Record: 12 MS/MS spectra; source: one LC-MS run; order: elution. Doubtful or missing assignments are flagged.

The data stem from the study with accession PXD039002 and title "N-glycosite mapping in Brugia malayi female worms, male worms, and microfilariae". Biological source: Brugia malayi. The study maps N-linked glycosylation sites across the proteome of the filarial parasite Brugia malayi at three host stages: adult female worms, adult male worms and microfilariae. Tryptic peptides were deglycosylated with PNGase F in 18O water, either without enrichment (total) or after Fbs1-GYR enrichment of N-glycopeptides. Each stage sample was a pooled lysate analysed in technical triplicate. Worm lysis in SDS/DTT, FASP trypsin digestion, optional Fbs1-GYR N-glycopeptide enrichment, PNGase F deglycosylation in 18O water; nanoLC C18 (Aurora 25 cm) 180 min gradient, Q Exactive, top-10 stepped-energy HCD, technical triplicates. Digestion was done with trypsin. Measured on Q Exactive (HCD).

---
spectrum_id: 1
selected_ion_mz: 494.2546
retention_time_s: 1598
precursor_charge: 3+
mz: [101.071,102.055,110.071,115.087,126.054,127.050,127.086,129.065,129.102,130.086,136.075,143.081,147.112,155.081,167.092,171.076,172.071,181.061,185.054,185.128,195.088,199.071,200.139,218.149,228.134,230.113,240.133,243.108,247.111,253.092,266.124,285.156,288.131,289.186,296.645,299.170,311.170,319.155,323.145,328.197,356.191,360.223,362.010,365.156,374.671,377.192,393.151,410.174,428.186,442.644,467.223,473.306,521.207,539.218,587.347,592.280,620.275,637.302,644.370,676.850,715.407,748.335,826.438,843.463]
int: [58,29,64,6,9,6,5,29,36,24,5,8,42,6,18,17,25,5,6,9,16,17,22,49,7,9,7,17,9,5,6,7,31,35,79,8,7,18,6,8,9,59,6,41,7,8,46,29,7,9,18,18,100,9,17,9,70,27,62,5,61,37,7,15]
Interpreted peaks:
147.112,y1+ +K
218.149,y2+ +A
289.186,y3+ +A
360.223,y4+ +A
473.306,y5+ +I
587.347,y6+ +N
644.370,y7+ +G
715.407,y8+ +A
843.463,y9+ +Q
539.218,b5+
129.102,y1-H2O+
130.086,y1-NH3+
200.139,y2-H2O+
826.438,y9-NH3+
199.071,b2-H2O+
393.151,b4-H2O+
521.207,b5-H2O+
620.275,b6-H2O+
748.335,b7-H2O+
374.671,b7-H2O++
102.055,a1+
115.087,internal AA-CO
129.065,internal AG
143.081,internal AA
167.092,internal GH-CO
172.071,internal GN
185.128,internal IA
195.088,internal GH
228.134,internal QV
243.108,internal AGN
266.124,internal HQ
285.156,internal GNI
299.170,internal VQA
323.145,internal GHQ
356.191,internal QVQ
410.174,internal SGHQ
101.071,Q immonium
110.071,H immonium
Shortlist:
#1 ESGHQVQAGNIAAAK (99%)
Formula: C61H101N21O22; Matched intensity: 75%; Precursor neutral mass: 1479.742 Da; Order taken from the database: E1-Q5

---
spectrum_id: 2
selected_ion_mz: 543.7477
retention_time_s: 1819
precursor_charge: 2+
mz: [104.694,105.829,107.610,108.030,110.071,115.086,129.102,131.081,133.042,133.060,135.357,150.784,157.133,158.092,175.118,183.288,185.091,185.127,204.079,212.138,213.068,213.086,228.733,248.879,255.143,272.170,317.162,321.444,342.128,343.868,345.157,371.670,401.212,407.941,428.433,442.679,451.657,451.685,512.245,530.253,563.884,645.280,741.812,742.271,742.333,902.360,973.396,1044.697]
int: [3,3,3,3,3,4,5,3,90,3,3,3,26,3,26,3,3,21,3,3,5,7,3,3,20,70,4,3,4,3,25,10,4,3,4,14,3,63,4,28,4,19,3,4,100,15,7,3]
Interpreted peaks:
175.118,y1+ +R
272.170,y2+ +P
401.212,y3+ +E
530.253,y4+ +E
645.280,y5+ +D
742.333,y6+ +P
371.670,y6++
902.360,y7+ +C(cam)
451.685,y7++
973.396,y8+ +A
185.127,b2+ +LA
345.157,b3+ +C(cam)
158.092,y1-NH3+
255.143,y2-NH3+
512.245,y4-H2O+
442.679,y7-H2O++
157.133,a2+
317.162,a3+
185.091,internal PD-CO
213.086,internal PD
342.128,internal PDE
133.042,C(cam) immonium
Shortlist:
#1 LAC(cam)PDEEPR (99%)
Formula: C44H71N13O17S; Matched intensity: 87%; Precursor neutral mass: 1085.481 Da; Order taken from the database: none

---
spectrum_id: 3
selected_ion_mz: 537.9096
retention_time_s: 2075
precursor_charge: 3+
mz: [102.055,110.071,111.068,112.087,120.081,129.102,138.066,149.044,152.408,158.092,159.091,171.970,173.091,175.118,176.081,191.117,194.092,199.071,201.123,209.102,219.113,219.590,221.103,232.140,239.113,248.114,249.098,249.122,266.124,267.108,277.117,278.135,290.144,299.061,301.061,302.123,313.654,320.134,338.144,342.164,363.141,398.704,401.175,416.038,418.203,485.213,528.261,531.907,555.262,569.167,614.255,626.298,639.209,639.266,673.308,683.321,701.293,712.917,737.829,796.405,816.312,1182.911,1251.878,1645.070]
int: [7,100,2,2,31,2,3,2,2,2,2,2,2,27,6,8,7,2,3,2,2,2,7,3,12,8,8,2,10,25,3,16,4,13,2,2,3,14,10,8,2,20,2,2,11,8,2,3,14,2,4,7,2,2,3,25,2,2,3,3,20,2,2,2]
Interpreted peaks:
175.118,y1+ +R
290.144,y2+ +D
418.203,y3+ +Q
555.262,y4+ +H
278.135,y4++
626.298,y5+ +A
313.654,y5++
683.321,y6+ +G
342.164,y6++
796.405,y7+ +L
398.704,y7++
673.308,y12++
737.829,y13++ +E
267.108,b2+ +HE
338.144,b3+ +A
485.213,b4+ +F
614.255,b5+ +E
701.293,b6+ +S
816.312,b7+ +D
158.092,y1-NH3+
401.175,y3-NH3+
249.098,b2-H2O+
320.134,b3-H2O+
239.113,a2+
531.907,p-H2O+++
191.117,internal AF-CO
209.102,internal AH
219.113,internal AF
249.122,internal FE-CO
266.124,internal HQ
277.117,internal FE
102.055,E immonium
110.071,H immonium
112.087,R-NH3 immonium
120.081,F immonium
Shortlist:
#1 HEAFESDLGAHQDR (99%)
Formula: C67H98N22O25; Matched intensity: 82%; Precursor neutral mass: 1610.707 Da; Order taken from the database: none

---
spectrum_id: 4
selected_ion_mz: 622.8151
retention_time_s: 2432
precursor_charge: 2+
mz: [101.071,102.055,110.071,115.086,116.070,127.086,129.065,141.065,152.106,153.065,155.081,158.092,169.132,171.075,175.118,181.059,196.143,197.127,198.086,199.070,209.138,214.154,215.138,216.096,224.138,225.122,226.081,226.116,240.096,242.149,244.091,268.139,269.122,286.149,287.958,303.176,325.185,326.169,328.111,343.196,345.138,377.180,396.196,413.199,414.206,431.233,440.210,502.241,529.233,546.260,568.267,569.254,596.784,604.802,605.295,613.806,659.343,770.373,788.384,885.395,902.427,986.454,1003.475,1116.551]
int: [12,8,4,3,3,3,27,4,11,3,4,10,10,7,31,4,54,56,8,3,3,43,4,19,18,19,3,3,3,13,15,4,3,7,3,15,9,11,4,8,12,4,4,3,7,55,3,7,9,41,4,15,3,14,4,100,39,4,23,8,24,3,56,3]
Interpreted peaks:
175.118,y1+ +R
303.176,y2+ +Q
431.233,y3+ +Q
546.260,y4+ +D
659.343,y5+ +L
788.384,y6+ +E
902.427,y7+ +N
1003.475,y8+ +T
502.241,y8++
1116.551,y9+ +L
242.149,b2+ +QL
343.196,b3+ +T
158.092,y1-NH3+
286.149,y2-NH3+
414.206,y3-NH3+
529.233,y4-NH3+
770.373,y6-H2O+
885.395,y7-NH3+
986.454,y8-NH3+
224.138,b2-H2O+
225.122,b2-NH3+
325.185,b3-H2O+
326.169,b3-NH3+
440.210,b4-NH3+
568.267,b5-H2O+
569.254,b5-NH3+
101.071,a1+
214.154,a2+
613.806,p-H2O++
197.127,internal LT-H2O
198.086,internal TN-H2O
215.138,internal LT
216.096,internal TN
226.081,internal NE-H2O
244.091,internal NE
345.138,internal TNE
102.055,E immonium
Shortlist:
#1 QLTNELDQQR (99%)
Formula: C50H85N17O20; Matched intensity: 79%; Precursor neutral mass: 1243.616 Da; Order taken from the database: none

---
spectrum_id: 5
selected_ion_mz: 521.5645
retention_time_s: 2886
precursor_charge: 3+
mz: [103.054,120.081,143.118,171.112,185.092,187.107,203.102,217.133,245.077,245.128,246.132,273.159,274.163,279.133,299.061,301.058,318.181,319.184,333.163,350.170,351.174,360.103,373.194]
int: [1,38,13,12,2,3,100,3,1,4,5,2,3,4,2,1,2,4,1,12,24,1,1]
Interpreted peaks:
187.107,a2+
Shortlist:
#1 DVDEDITNDDVQGK (60%)
Precursor neutral mass: 1561.672 Da

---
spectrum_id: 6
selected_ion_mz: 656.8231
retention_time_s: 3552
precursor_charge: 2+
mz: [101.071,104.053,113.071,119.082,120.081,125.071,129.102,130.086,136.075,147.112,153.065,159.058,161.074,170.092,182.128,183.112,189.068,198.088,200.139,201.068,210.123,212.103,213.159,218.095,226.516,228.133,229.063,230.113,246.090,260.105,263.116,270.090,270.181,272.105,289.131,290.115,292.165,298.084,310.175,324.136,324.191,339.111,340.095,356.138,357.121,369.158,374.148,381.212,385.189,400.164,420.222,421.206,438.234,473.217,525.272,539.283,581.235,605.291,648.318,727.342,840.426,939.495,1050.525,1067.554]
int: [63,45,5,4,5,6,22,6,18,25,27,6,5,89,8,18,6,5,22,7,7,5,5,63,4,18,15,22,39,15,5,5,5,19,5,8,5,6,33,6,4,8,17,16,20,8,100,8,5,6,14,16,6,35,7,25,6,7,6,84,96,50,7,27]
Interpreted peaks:
147.112,y1+ +K
310.175,y2+ +Y
438.234,y3+ +Q
539.283,y4+ +T
727.342,y6+ +GM
840.426,y7+ +I
939.495,y8+ +V
1067.554,y9+ +Q
246.090,b2+ +NM
374.148,b3+ +Q
473.217,b4+ +V
129.102,y1-H2O+
130.086,y1-NH3+
292.165,y2-H2O+
420.222,y3-H2O+
421.206,y3-NH3+
1050.525,y9-NH3+
525.272,y9-H2O++
229.063,b2-NH3+
356.138,b3-H2O+
357.121,b3-NH3+
218.095,a2+
161.074,internal GM-CO
189.068,internal GM
200.139,internal QV-CO
212.103,internal TQ-H2O
213.159,internal VI
228.133,internal QV
230.113,internal TQ
260.105,internal MQ
270.181,internal VIG
272.105,internal GMT-H2O
290.115,internal GMT
101.071,Q immonium
104.053,M immonium
136.075,Y immonium
Shortlist:
#1 NMQVIGMTQYK (99%)
Formula: C56H93N15O17S2; Matched intensity: 77%; Precursor neutral mass: 1311.632 Da; Order taken from the database: N1-M2, G6-M7

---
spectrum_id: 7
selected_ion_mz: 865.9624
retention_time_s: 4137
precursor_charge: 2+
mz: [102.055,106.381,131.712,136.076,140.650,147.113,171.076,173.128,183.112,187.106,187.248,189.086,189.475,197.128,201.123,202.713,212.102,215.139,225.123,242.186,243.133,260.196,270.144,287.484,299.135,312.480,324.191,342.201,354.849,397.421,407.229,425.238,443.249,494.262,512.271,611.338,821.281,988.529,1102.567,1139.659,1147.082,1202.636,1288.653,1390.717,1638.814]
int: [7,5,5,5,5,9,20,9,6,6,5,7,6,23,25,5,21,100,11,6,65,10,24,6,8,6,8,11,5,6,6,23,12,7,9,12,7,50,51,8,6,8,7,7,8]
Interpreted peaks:
147.113,y1+ +K
260.196,y2+ +L
988.529,y9+
1102.567,y10+ +N
243.133,b2+ +EI
342.201,b3+ +V
443.249,b4+ +T
242.186,y2-H2O+
225.123,b2-H2O+
324.191,b3-H2O+
425.238,b4-H2O+
512.271,b5-H2O+
611.338,b6-H2O+
102.055,a1+
215.139,a2+
171.076,internal TS-H2O
173.128,internal VT-CO
183.112,internal VT-H2O
187.106,internal SV
189.086,internal TS
201.123,internal VT
212.102,internal NP
299.135,internal PNS
Shortlist:
#1 EIVTSVNPNSESTLLK (90%)
Formula: C74H127N19O28; Matched intensity: 74%; Precursor neutral mass: 1729.910 Da; Order taken from the database: E1-I2, S5-V6, P8-L14

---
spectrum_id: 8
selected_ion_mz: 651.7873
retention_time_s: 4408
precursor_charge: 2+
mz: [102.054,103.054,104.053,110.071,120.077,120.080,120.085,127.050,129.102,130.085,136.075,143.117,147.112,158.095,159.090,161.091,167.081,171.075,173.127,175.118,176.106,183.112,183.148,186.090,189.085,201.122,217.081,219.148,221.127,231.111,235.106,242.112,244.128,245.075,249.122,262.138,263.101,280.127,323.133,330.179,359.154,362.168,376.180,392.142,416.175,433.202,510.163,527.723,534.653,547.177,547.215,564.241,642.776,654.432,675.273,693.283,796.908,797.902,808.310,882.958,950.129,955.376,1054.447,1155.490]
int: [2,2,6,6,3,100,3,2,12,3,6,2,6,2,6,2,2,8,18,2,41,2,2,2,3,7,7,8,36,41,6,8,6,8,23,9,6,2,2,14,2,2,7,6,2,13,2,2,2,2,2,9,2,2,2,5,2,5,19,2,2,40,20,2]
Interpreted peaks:
147.112,y1+ +K
262.138,y2+ +D
376.180,y3+ +N
433.202,y4+ +G
564.241,y5+ +M
693.283,y6+ +E
808.310,y7+ +D
955.376,y8+ +F
1054.447,y9+ +V
527.723,y9++
1155.490,y10+ +T
249.122,b2+ +FT
129.102,y1-H2O+
130.085,y1-NH3+
244.128,y2-H2O+
359.154,y3-NH3+
416.175,y4-NH3+
547.215,y5-NH3+
675.273,y6-H2O+
231.111,b2-H2O+
330.179,b3-H2O+
221.127,a2+
642.776,p-H2O++
173.127,internal TV-CO
183.112,internal TV-H2O
201.122,internal TV
217.081,internal DE-CO
235.106,internal FD-CO
245.075,internal DE
263.101,internal FD
362.168,internal VFD
392.142,internal FDE
102.054,E immonium
104.053,M immonium
120.080,F immonium
Shortlist:
#1 FTVFDEMGNDK (99%)
Formula: C57H83N13O20S; Matched intensity: 78%; Precursor neutral mass: 1301.560 Da; Order taken from the database: none

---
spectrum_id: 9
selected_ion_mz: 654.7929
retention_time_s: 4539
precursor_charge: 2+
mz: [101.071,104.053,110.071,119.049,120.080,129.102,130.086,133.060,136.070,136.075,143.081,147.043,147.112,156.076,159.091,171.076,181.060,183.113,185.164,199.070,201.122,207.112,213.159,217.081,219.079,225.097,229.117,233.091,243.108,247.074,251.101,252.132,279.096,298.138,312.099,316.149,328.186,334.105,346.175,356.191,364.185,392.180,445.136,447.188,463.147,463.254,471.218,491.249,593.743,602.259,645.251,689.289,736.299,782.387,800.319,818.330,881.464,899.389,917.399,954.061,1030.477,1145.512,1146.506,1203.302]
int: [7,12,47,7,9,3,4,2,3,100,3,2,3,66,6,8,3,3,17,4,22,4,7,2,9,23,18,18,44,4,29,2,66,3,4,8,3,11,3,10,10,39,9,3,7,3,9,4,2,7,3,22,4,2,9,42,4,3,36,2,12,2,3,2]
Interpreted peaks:
156.076,y1+ +H
243.108,y2+ +S
356.191,y3+ +I
471.218,y4+ +D
602.259,y5+ +M
689.289,y6+ +S
818.330,y7+ +E
917.399,y8+ +V
1030.477,y9+ +I
1145.512,y10+ +D
279.096,b2+ +YD
392.180,b3+ +I
491.249,b4+ +V
225.097,y2-H2O+
800.319,y7-H2O+
899.389,y8-H2O+
251.101,a2+
364.185,a3+
463.254,a4+
183.113,internal IS-H2O
185.164,internal IV-CO
199.070,internal ES-H2O
201.122,internal IS
213.159,internal IV
217.081,internal ES
219.079,internal SM
229.117,internal DI
247.074,internal MD
298.138,internal VES-H2O
316.149,internal VES
328.186,internal DIV
334.105,internal SMD
447.188,internal VESM
463.147,internal ESMD
104.053,M immonium
110.071,H immonium
136.075,Y immonium
1146.506,y10+ 13C
Shortlist:
#1 YDIVESMDISH (99%)
Formula: C56H85N13O21S; Matched intensity: 86%; Precursor neutral mass: 1307.571 Da; Order taken from the database: none

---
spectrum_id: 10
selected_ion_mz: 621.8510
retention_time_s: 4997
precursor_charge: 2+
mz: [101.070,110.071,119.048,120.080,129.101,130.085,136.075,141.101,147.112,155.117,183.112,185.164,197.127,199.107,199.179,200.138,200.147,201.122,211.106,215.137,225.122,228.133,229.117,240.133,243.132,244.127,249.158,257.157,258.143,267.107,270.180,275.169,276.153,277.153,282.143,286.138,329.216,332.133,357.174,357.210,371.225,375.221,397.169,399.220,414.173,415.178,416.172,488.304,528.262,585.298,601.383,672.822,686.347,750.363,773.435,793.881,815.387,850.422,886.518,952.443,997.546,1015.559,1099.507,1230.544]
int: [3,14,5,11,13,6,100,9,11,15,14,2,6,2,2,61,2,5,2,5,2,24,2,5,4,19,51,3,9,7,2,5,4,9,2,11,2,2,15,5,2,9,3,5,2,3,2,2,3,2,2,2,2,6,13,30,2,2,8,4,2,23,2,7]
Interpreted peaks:
147.112,y1+ +K
276.153,y2+ +E
375.221,y3+ +V
488.304,y4+ +I
601.383,y5+ +I
773.435,y7+ +GD
886.518,y8+ +I
1015.559,y9+ +E
228.133,b2+ +NI
357.174,b3+ +E
129.101,y1-H2O+
130.085,y1-NH3+
258.143,y2-H2O+
357.210,y3-H2O+
997.546,y9-H2O+
211.106,b2-NH3+
200.138,a2+
286.138,internal IGD
399.220,internal IGDI
415.178,internal EIGD
Shortlist:
#1 NIEIGDIIVEK (99%)
Formula: C55H95N13O19; Matched intensity: 38%; Precursor neutral mass: 1241.687 Da; Order taken from the database: N1-I2, G5-D6

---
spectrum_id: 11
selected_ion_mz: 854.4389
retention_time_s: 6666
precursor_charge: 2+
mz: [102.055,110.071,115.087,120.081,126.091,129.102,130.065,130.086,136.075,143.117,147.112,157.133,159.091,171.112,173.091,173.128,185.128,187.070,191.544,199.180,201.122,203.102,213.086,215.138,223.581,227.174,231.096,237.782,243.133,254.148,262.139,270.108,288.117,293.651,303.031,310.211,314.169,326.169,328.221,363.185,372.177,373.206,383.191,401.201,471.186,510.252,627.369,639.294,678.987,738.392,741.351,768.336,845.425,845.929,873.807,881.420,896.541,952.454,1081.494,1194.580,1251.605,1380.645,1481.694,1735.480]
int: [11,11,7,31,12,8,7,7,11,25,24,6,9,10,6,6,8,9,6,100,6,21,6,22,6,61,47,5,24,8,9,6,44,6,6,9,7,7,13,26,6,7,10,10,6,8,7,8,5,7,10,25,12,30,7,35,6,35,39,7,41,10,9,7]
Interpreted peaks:
147.112,y1+ +K
262.139,y2+ +D
363.185,y3+ +T
510.252,y4+ +F
639.294,y5+ +E
768.336,y6+ +E
881.420,y7+ +L
952.454,y8+ +A
1081.494,y9+ +E
1194.580,y10+ +I
1251.605,y11+ +G
1380.645,y12+ +E
1481.694,y13+ +T
741.351,y13++
227.174,b2+ +LL
328.221,b3+ +T
627.369,b6+ +EGI
129.102,y1-H2O+
130.086,y1-NH3+
310.211,b3-H2O+
738.392,b7-H2O+
199.180,a2+
845.425,p-H2O++
143.117,internal GI-CO
157.133,internal AL-CO
171.112,internal GI
185.128,internal AL
187.070,internal EG
203.102,internal TE-CO
213.086,internal TE-H2O
215.138,internal LT
231.096,internal TE
243.133,internal IE
270.108,internal TEG-H2O
288.117,internal TEG
314.169,internal IEA
372.177,internal LEE
401.201,internal LTEG
102.055,E immonium
120.081,F immonium
Shortlist:
#1 LLTEGIEALEEFTDK (99%)
Formula: C76H122N16O28; Matched intensity: 80%; Precursor neutral mass: 1706.863 Da; Order taken from the database: none

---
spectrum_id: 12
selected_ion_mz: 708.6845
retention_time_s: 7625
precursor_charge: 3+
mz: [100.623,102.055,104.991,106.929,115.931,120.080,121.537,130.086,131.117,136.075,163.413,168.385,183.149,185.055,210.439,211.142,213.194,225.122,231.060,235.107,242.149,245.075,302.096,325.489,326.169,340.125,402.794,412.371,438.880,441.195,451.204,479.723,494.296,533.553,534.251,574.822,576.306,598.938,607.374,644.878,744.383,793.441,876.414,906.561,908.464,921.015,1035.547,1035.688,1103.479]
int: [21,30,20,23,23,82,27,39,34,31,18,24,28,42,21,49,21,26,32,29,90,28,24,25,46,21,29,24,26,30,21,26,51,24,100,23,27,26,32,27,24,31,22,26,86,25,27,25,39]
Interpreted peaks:
494.296,y4+
607.374,y5+ +L
793.441,y7+ +DA
908.464,y8+ +D
242.149,b2+ +LQ
534.251,b4+ +YE
744.383,b6+ +PI
1103.479,b9+ +DDE
130.086,y1-NH3+
225.122,b2-NH3+
302.096,internal DDA
326.169,internal PID
441.195,internal PIDD
102.055,E immonium
120.080,F immonium
136.075,Y immonium
Shortlist:
#1 LQYEPIDDELDDALSFIK (90%)
Formula: C96H146N20O34; Matched intensity: 47%; Precursor neutral mass: 2123.032 Da; Order taken from the database: L1-Q2, Y3-E4, P5-I6, D7-E9, D12-A13, S15-K18